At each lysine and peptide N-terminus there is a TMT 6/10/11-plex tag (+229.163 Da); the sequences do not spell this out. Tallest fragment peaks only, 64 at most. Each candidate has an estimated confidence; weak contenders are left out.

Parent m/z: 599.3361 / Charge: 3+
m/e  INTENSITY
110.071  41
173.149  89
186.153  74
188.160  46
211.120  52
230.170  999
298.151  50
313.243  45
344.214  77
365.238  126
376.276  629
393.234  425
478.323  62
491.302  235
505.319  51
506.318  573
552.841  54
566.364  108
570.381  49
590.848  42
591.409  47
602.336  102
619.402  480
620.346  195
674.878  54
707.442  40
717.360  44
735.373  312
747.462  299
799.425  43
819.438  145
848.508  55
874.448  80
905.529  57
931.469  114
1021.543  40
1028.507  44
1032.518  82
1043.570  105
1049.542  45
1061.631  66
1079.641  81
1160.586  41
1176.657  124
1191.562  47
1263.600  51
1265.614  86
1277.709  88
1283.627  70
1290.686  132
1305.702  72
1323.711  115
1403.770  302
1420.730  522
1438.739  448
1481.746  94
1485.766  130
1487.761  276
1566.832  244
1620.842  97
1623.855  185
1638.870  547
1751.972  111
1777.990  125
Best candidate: YLLQTGRDEDK
Posterior probability: 99%
Modified residues: only the fixed ones
Molecular formula: C73[13C]8H132N18[15N]2O25
Matched intensity: 61%
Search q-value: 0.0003
Measured neutral mass: 1794.986 Da
Matched peaks: [(230.170, "tag ion"), (365.238, "a1"), (376.276, "y1"), (393.234, "b1"), (478.323, "a2"), (491.302, "y2"), (506.318, "b2"), (591.409, "a3"), (602.336, "y3-H2O"), (619.402, "b3"), (620.346, "y3"), (717.360, "y4-H2O"), (735.373, "y4"), (747.462, "b4"), (848.508, "b5"), (874.448, "y5-NH3"), (905.529, "b6"), (931.469, "y6-NH3"), (1032.518, "y7-NH3"), (1049.542, "y7"), (1061.631, "b7"), (1176.657, "b8"), (1277.709, "a9"), (1290.686, "y9"), (1305.702, "b9"), (1403.770, "y10"), (1420.730, "b10")]

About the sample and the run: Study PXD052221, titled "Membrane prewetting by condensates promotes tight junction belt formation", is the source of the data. Organism(s): Canis lupus familiaris. Conditions of this sample: strain: MDCK-II. Enzyme: trypsin. Which instrument? Orbitrap Fusion Lumos.